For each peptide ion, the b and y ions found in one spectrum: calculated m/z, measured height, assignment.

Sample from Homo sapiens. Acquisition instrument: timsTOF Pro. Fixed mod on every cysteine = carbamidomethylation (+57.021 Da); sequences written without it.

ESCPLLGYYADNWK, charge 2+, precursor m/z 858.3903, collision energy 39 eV
333.192 10 y_2
377.113 100 b_3
587.249 72 b_5
633.299 80 y_5
700.333 28 b_6
796.362 36 y_6
959.426 66 y_7
1016.447 77 y_8
1129.531 86 y_9
1242.615 46 y_10
1339.668 77 y_11

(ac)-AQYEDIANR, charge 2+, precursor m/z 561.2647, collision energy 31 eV
289.162 48 y_2
473.283 27 y_4
588.310 60 y_5
717.353 100 y_6
880.416 65 y_7

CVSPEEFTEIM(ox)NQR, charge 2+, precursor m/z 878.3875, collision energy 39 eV
260.106 58 b_2
347.138 30 b_3
417.220 100 y_3
564.256 85 y_4
573.234 39 b_5
677.340 68 y_5
702.276 36 b_6
806.383 69 y_6
849.345 47 b_7
907.430 55 y_7
950.392 53 b_8
1054.499 69 y_8
1079.435 42 b_9
1183.541 64 y_9
1192.519 9 b_10
1312.584 73 y_10
1409.637 38 y_11

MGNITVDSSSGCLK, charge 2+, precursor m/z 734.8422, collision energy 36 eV
303.112 100 b_3
416.196 42 b_4
517.244 62 b_5
564.281 61 y_5
616.312 34 b_6
651.313 38 y_6
738.345 99 y_7
853.372 49 y_8
952.440 55 y_9
1053.488 34 y_10
1166.572 46 y_11

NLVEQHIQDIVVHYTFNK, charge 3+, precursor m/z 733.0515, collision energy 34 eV
228.134 62 b_2
327.203 100 b_3
405.201 87 y_6 2+
408.224 32 y_3
456.245 23 b_4
504.269 59 y_8 2+
509.272 34 y_4
539.270 73 b_9 2+
560.811 90 y_9 2+
645.346 51 b_11 2+
672.335 45 y_5
721.363 51 b_6
738.896 37 y_12 2+
807.425 51 y_13 2+
809.394 59 y_6
844.941 35 b_14 2+
871.455 27 y_14 2+
908.462 70 y_7
935.976 67 y_15 2+
962.505 22 b_8
985.510 61 y_16 2+
1007.531 71 y_8
1077.532 9 b_9
1235.642 49 y_10
1289.685 42 b_11
1363.700 31 y_11